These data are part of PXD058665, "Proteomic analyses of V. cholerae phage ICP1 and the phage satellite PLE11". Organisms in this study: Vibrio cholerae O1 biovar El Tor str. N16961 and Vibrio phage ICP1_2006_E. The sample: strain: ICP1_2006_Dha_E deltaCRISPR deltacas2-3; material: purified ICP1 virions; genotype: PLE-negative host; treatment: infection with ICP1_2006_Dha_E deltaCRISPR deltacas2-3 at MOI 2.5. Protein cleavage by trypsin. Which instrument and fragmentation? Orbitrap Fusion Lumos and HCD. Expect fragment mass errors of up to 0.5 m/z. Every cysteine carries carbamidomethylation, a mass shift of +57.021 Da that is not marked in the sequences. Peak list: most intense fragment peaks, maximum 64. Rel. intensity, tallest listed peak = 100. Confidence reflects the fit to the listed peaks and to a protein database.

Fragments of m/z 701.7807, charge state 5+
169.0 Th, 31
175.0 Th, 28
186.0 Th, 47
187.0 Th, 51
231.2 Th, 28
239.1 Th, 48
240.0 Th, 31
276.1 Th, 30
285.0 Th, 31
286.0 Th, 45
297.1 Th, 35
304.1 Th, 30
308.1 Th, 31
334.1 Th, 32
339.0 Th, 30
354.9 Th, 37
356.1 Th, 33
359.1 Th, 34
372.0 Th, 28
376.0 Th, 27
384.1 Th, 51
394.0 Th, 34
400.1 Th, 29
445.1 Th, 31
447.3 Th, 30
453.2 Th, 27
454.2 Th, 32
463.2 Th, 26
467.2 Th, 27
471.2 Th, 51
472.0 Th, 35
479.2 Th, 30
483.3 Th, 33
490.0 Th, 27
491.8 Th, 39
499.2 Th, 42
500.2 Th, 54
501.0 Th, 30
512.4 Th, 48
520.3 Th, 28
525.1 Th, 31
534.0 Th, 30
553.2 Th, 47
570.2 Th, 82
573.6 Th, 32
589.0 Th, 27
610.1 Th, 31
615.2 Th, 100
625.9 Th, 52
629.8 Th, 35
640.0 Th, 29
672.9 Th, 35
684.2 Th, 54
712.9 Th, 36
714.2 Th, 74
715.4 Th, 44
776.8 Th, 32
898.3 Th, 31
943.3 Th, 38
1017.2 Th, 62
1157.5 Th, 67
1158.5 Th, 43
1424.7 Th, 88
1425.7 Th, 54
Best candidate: ADVANVVGFIDDQQFGEFKPAVGTTALVNVVKR
ID confidence: high, 99%
Competing matches: none found
PTMs: none; Monoisotopic mass: 3503.8413 Da; Bonds covered: 12 of 32; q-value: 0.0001; Precursor neutral mass: 3503.867 Da; Order not shown by the fragments: A1-D2, A4-N5, V7-Q14, G16-K19, P20-V22, G23-T25, A26-L27, N29-K32
Fragment ions: 175.0 y1, 187.0 b2, 285.0 y2-H2O, 286.0 b3, 384.1 y3-H2O, 453.2 b5-H2O, 471.2 b5, 570.2 b6, 615.2 y5, 712.9 y14++, 714.2 y6, 715.4 y6 13C, 898.3 y8, 943.3 y18++, 1017.2 y19++, 1157.5 y11, 1158.5 y11 13C, 1424.7 y14, 1425.7 y14 13C